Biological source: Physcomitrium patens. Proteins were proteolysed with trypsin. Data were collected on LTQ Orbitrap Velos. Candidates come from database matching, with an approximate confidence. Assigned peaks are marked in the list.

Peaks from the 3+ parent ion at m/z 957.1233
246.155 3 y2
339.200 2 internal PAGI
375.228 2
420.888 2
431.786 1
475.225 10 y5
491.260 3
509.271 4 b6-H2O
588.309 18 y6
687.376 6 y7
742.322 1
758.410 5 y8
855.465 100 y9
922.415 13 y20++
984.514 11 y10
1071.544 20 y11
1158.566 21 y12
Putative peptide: STPAGILQGNSPGNSGGSESSEPAVIGGDAR [0.90]
Mods: none
Chemical formula: C116H189N37O48
Calculated mass: 2868.3486 Da
Precursor error: -0.2 ppm
Intensity explained: 96%
Bonds covered: 10 of 30
Species: Physcomitrium patens